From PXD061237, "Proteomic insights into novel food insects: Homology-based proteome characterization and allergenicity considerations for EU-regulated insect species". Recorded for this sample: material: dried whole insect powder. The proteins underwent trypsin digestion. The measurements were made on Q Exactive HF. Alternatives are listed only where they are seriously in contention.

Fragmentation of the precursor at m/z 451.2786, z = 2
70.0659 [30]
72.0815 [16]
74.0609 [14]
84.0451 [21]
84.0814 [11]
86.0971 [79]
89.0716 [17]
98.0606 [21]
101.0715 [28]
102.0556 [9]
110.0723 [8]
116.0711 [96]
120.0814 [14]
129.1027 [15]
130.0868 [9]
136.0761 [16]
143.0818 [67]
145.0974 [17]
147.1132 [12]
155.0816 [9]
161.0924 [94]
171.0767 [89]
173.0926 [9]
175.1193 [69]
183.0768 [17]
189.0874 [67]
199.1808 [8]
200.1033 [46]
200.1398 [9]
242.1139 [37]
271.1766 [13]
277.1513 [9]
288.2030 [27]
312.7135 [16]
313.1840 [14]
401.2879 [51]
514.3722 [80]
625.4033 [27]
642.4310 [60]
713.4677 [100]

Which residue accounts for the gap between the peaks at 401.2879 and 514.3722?
gap=113.0843; residue=leucine or isoleucine (L/I); residue mass=113.0841

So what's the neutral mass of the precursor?
It is 900.543 Da, since (m/z − 1.00728) × 2 gives that value.

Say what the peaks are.
74.0609 [a1]; 84.0451 [Imm-Q-NH3]; 86.0971 [Imm-L/I]; 101.0715 [Imm-Q]; 175.1193 [y1]; 242.1139 [b3-H2O]; 271.1766 [y2-NH3]; 288.2030 [y2]; 401.2879 [y3]; 514.3722 [y4]; 625.4033 [y5-NH3]; 642.4310 [y5]

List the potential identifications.
TGTQILLR
Confidence: confident

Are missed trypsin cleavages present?
None present.